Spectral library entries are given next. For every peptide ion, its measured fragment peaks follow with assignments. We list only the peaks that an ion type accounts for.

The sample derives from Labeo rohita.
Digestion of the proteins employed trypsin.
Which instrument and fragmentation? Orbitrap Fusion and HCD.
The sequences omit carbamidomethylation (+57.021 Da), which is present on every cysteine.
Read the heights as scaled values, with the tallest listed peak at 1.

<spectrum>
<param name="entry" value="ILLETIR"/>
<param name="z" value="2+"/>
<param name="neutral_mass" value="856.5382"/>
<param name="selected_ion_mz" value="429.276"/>
<x>158.09 175.12 187.14 199.18 215.14 227.17 243.13 271.17 288.20 326.17 344.18 372.22 389.25 500.28 501.27 518.29 613.36 614.35 631.37 727.43 744.45</x>
<relInt>0.019 0.135 0.027 0.552 0.050 0.180 0.037 0.040 0.027 0.030 0.036 0.036 0.151 0.034 0.018 0.277 0.023 0.029 1.000 0.011 0.366</relInt>
<label>"y1-NH3" "y1" "int(TI-CO)" "a2" "int(TI)" "b2" "int(LE)" "y2-NH3" "y2" "int(LET-H2O)" "int(LET)" "y3-NH3" "y3" "y4-H2O" "y4-NH3" "y4" "y5-H2O" "y5-NH3" "y5" "y6-NH3" "y6"</label>
</spectrum>
Match confidence: 99%

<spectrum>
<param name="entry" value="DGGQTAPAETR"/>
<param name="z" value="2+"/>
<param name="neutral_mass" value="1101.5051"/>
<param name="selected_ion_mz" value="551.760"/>
<x>101.07 145.06 173.05 175.12 186.09 212.06 230.07 276.16 287.15 358.13 405.21 441.17 459.17 512.21 556.27 573.29 644.33 745.38</x>
<relInt>0.088 0.043 0.122 0.058 0.076 0.063 0.131 0.163 0.075 0.085 0.049 0.050 0.060 0.081 0.043 1.000 0.347 0.552</relInt>
<label>"Imm-Q" "a2" "b2" "y1" "int(GQ)" "b3-H2O" "b3" "y2" "y5(2+)" "b4" "y3" "b5-H2O" "b5" "b6-H2O" "y5-NH3" "y5" "y6" "y7"</label>
</spectrum>
Match confidence: 99%

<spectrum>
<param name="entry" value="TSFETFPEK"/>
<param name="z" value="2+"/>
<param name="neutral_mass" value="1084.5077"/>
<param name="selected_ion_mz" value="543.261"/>
<x>102.05 120.08 129.10 130.08 147.11 161.09 171.07 189.08 258.14 318.14 373.20 520.27 621.32 732.35 750.36 897.43 984.46</x>
<relInt>0.095 1.000 0.756 0.164 0.523 0.515 0.109 0.409 0.103 0.104 0.914 0.232 0.318 0.108 0.476 0.534 0.116</relInt>
<label>"Imm-E" "Imm-F" "y1-H2O" "y1-NH3" "y1" "a2" "b2-H2O" "b2" "y2-H2O" "b3-H2O" "y3" "y4" "y5" "y6-H2O" "y6" "y7" "y8"</label>
</spectrum>
Match confidence: 99%